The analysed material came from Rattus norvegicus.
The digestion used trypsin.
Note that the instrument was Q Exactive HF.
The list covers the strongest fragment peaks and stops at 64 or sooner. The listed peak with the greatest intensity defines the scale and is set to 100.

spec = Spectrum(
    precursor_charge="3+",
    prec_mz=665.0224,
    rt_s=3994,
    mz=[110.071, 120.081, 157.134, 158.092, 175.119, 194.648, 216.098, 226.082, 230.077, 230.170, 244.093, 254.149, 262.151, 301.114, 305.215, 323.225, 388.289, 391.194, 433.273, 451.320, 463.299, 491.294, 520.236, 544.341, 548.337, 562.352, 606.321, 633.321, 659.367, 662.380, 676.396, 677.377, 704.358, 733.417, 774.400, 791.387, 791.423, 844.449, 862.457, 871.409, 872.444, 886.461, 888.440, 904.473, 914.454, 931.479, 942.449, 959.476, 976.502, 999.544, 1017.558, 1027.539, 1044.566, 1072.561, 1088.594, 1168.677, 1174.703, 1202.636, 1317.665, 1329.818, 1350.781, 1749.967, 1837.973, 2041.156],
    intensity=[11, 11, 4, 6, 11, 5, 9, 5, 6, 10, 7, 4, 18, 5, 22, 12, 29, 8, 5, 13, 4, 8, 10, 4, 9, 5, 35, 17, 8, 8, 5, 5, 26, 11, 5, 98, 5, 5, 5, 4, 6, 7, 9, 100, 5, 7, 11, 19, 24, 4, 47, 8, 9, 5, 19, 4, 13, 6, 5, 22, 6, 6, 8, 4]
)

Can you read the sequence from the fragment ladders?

Taking the precursor at m/z 665.0224 with its charge of 3+, we get a neutral mass of 1992.045 Da.

y-ion ladder, read starting at the C-terminus, from H2O plus a proton (19.018):
y1 175.119: +156.101 = R
y2 262.151: +87.032 = S
y3 391.194: +129.043 = E
y4 520.236: +129.042 = E
y5 633.321: +113.085 = L/I
y6 704.358: +71.037 = A
y7 791.387: +87.029 = S
y8 904.473: +113.086 = L/I
y9 1017.558: +113.085 = L/I
y10 1088.594: +71.036 = A
y11 1202.636: +114.042 = N
y12 1317.665: +115.029 = D
y13 1749.967: +432.302 = K(+304.21)
Delta (MH+ - last y): 243.09 = perhaps D + Q, or E + N, or G + W (order unknown)

In the b series, reading runs from the N-terminus and begins at a proton (1.007):
b2 244.093: +243.086 = perhaps D + Q, or E + N, or G + W (order unknown)
b3 676.396: +432.303 = K(+304.21)
b4 791.423: +115.027 = D
b6 976.502: +185.079 = perhaps A + N, or G + Q (order unknown)

Partial sequence: {243.086}K(tmtpro)DNALLSALEESR. Any L could be I.

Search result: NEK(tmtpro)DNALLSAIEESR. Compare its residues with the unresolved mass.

243.086 = NE (calculated 243.086)
Peptide mass: 1992.045 Da (calculated).

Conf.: firm
Peak annotations:
904.473,y8
791.387,y7
1017.558,y9
704.358,y6
976.502,b6
305.215,tag ion
959.476,b6-NH3
1088.594,y10
262.151,y2
633.321,y5
733.417,K(tmtpro)DNA internal
175.119,y1
520.236,y4
548.337,K(tmtpro)D internal
888.440,b5-NH3
216.098,a2
662.380,K(tmtpro)DN internal
391.194,y3
659.367,b3-NH3
886.461,y8-H2O
244.093,b2
158.092,y1-NH3
230.077,DN internal
1202.636,y11
1749.967,y13
1072.561,b7-NH3
774.400,b4-NH3
1317.665,y12
301.114,DNA internal
226.082,b2-H2O
562.352,EK(tmtpro) internal
677.377,EK(tmtpro)D internal
791.423,b4
676.396,b3
544.341,EK(tmtpro)-H2O internal
999.544,y9-H2O